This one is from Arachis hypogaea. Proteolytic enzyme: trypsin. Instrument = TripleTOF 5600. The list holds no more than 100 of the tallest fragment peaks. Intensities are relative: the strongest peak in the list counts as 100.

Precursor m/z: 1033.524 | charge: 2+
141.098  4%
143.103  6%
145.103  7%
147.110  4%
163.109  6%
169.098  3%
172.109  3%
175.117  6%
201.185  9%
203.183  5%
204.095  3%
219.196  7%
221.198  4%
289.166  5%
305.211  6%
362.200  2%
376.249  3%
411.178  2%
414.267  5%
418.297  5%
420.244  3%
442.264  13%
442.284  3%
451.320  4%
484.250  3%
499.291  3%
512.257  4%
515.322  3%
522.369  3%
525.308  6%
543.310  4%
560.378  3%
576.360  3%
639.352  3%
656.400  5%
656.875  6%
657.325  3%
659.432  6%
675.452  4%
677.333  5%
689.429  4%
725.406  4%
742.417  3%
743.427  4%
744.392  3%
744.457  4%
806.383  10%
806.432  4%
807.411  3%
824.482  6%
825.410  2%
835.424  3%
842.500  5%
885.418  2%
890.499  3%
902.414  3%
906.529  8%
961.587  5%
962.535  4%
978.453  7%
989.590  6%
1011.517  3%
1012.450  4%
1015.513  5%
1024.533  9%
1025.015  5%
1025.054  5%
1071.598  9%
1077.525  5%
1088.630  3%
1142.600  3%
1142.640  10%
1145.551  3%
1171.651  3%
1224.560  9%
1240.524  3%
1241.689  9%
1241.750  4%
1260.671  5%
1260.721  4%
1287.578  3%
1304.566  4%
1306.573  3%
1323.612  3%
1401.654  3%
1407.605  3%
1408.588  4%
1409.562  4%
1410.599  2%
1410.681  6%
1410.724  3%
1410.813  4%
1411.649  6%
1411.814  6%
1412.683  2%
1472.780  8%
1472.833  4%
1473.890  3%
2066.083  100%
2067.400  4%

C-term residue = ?
R, arginine.

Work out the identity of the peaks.
* 442.264 = b1
* 806.383 = y7
* 1224.560 = y11
* 1024.533 = p-H2O++
* 1410.681 = y13
* 525.308 = b2-H2O
* 305.211 = tag ion
* 824.482 = b5-H2O
* 989.590 = b6
* 175.117 = y1
* 842.500 = b5
* 677.333 = y6
* 289.166 = y2
* 1260.671 = b9
* 1025.015 = p-NH3++
* 656.400 = b3
* 414.267 = a1
* 743.427 = b4
* 543.310 = b2
* 725.406 = b4-H2O
* 1323.612 = y12
* 515.322 = a2
* 1088.630 = b7
* 1306.573 = y12-NH3

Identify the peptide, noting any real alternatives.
{"(itraq8)-HTISVFVGDESGMINR": "99%"}

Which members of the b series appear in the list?
b1, b2, b3, b4, b5, b6, b7 and b9.